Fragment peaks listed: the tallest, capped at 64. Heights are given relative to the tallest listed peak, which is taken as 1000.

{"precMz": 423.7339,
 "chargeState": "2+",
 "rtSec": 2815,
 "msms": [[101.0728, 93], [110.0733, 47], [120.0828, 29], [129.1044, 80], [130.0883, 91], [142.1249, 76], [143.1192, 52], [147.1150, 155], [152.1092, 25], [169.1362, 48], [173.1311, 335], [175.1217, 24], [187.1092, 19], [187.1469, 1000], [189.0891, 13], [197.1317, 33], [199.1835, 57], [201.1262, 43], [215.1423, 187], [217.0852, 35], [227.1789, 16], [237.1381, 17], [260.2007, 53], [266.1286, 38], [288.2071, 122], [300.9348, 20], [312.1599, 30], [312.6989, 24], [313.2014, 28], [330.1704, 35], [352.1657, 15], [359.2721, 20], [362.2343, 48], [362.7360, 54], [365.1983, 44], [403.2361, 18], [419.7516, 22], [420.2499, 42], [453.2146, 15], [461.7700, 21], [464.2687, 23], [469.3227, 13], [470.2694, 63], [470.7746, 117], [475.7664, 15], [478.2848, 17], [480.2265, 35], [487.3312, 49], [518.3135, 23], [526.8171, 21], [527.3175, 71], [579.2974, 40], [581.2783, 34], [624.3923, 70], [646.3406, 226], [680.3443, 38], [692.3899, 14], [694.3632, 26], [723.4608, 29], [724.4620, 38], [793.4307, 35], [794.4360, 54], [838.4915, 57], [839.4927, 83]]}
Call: SIGWDLR
Reliability: 0.80
Next best: none
Fragment ions:
- 175.12: y1
- 288.21: y2
- 403.24: y3
- 646.34: y5
- 201.13: b2
- 173.13: a2
Looks chimeric with: TLLTDVHQVIK (3+), giving y1 147.12, b2 215.14, y2 260.20, y3 359.27, y4 487.33, y5 624.39, y6 723.46, y7 838.49

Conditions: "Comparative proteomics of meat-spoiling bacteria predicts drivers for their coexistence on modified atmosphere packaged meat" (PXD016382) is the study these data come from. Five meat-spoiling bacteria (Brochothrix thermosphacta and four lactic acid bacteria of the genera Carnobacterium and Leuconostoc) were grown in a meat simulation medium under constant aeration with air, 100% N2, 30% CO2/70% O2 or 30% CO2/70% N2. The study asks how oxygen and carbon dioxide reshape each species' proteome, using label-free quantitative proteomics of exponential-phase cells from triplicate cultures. The sample: material: bacterial cells; medium: meat simulation medium; time: exponential growth phase. The peptides come from proteins digested with trypsin. These are HCD spectra acquired on Q Exactive HF-X.